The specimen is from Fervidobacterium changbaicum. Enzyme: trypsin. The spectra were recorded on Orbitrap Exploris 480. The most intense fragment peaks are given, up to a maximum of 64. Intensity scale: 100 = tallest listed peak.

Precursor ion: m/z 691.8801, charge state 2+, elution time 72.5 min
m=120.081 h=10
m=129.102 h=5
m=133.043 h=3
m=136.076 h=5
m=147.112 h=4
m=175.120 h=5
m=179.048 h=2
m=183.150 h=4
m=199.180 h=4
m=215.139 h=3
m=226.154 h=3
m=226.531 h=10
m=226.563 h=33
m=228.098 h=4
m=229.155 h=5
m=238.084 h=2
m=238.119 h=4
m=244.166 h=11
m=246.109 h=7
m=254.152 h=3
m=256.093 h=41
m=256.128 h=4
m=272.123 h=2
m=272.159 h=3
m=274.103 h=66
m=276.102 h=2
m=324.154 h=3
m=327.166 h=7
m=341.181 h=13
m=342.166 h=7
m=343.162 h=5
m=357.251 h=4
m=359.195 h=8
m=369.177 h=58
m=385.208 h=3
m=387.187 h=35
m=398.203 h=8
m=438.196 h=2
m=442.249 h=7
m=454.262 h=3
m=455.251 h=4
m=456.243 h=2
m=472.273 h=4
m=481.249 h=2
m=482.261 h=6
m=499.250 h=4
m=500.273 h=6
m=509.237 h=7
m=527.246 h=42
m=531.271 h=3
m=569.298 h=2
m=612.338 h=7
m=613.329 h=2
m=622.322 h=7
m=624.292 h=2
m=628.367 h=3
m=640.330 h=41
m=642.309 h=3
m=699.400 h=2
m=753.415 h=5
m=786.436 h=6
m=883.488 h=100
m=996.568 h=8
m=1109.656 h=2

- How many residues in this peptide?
  Residues: 14.

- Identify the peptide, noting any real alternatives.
  DGTLIPSAAAEIPK (99%)

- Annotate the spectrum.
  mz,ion
147.112,y1+
244.166,y2+
357.251,y3+
628.367,y6+
699.400,y7+
786.436,y8+
883.488,y9+
442.249,y9++
996.568,y10+
1109.656,y11+
274.103,b3+
387.187,b4+
500.273,b5+
129.102,y1-H2O+
226.154,y2-H2O+
385.208,y8-NH3++
256.093,b3-H2O+
369.177,b4-H2O+
482.261,b5-H2O+
246.109,a3+
359.195,a4+
472.273,a5+
215.139,internal TL
238.119,internal PSA-H2O
256.128,internal PSA
272.123,internal AAE
272.159,internal GTL
327.166,internal PSAA
343.162,internal AAAE
398.203,internal PSAAA
527.246,internal PSAAAE